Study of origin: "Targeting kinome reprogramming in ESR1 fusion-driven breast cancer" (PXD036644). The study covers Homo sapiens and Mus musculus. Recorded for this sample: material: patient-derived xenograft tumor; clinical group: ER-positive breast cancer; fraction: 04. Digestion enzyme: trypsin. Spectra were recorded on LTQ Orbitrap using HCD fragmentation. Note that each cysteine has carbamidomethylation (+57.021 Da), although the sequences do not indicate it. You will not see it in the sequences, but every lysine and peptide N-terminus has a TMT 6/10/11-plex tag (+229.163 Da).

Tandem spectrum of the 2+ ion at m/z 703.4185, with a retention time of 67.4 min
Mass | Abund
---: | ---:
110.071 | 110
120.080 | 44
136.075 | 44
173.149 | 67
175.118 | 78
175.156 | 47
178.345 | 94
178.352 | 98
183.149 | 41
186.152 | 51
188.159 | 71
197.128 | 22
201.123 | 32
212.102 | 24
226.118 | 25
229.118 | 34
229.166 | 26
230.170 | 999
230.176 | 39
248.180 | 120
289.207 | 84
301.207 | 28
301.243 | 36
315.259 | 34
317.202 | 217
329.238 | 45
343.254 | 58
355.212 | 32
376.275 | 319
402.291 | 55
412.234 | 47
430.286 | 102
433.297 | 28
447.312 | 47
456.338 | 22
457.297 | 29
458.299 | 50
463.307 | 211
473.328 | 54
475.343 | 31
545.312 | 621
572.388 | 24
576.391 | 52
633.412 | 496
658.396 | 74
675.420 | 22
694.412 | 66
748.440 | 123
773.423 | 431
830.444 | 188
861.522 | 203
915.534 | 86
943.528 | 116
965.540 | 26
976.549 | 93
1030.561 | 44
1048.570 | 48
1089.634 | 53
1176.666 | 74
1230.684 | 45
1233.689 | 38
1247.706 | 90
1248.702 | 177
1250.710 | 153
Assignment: SLDLDGLSK [near certain]
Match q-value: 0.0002
Protein match: ORC ubiquitin ligase 1 (OBI1, Q5W0B1)
Location: 561-569
Measured neutral mass: 1404.822 Da
Order taken from the database: none
Ion assignments:
376.28: y1+
463.31: y2+
576.39: y3+
633.41: y4+
748.44: y5+
861.52: y6+
976.55: y7+
1089.63: y8+
317.20: b1+
430.29: b2+
545.31: b3+
658.40: b4+
773.42: b5+
830.44: b6+
943.53: b7+
1030.56: b8+
289.21: a1+
402.29: a2+
915.53: a7+
694.41: precursor-H2O++
201.12: int. LS
229.12: int. LD
230.17: tag ion